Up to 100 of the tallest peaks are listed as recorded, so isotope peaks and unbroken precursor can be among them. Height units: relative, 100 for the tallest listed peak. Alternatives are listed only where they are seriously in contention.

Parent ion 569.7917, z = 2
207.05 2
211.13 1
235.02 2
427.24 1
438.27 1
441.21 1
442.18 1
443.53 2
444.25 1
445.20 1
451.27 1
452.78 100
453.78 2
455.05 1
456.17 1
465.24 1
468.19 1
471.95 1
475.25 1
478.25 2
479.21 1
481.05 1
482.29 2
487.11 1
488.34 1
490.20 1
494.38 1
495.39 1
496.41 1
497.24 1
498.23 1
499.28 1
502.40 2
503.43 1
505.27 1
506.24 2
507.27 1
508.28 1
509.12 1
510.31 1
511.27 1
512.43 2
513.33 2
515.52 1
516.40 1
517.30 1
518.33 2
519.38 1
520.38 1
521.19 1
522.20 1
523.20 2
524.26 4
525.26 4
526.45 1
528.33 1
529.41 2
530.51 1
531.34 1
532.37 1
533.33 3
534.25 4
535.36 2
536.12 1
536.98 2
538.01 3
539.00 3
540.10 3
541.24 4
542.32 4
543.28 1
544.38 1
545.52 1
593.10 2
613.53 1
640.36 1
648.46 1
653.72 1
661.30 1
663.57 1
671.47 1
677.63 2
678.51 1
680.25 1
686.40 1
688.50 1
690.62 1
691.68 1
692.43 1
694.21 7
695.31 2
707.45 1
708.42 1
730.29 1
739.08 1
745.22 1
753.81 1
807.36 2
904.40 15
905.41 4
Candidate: AYPITDYPAK
Est. probability: 99%
Modified residues: none
Molecular formula: C54H79N11O16
Theoretical neutral mass: 1137.5706 Da
Precursor error: -1.6 ppm
Bond coverage: 4 of 9
Order taken from the database: P3-I4, T5-D6, Y7-K10
Ion assignments:
* 207.05 = a2
* 235.02 = b2
* 452.78 = y8^2
* 478.25 = y4
* 534.25 = y9^2
* 694.21 = y6
* 695.31 = y6 isotope
* 904.40 = y8
* 905.41 = y8 isotope

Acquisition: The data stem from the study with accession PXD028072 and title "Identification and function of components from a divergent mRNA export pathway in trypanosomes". Derived from Trypanosoma cruzi Dm28c. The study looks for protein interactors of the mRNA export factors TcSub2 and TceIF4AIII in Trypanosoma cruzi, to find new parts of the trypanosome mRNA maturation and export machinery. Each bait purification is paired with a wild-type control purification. Sample conditions: strain: Dm28c; treatment: pull-down bait TcSub2. Proteolysis was carried out with trypsin. The instrument was LTQ Orbitrap XL ETD. Low-resolution MS/MS; allow 0.5 m/z on fragment masses.